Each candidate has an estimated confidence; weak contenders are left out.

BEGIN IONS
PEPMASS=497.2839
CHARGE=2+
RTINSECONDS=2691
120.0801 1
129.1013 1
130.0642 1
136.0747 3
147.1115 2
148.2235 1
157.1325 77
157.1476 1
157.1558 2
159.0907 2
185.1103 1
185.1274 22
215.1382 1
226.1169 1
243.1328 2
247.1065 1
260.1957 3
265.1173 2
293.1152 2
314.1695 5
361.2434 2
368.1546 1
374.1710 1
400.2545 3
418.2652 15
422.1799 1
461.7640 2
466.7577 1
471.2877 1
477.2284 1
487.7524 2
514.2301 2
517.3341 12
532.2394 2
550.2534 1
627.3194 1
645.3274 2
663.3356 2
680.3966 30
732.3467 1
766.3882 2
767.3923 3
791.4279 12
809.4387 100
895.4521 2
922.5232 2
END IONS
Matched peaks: 147.11 (y1), 260.20 (y2), 361.24 (y3), 418.27 (y4), 517.33 (y5), 680.40 (y6), 809.44 (y7), 922.52 (y8), 461.76 (y8++), 185.13 (b2), 314.17 (b3), 477.23 (b4), 129.10 (y1-H2O), 400.25 (y4-H2O), 791.43 (y7-H2O), 157.13 (a2), 215.14 (internal TL), 243.13 (internal IE), 136.07 (imm(Y))
Sequence: AIEYVGTLK
Estimated confidence: near certain
Chemical formula: C46H76N10O14 | Intensity explained: 88% | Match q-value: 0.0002

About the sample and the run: The study covers Yarrowia lipolytica and Rhodotorula toruloides. Digestion protease: trypsin. Fragmented by HCD.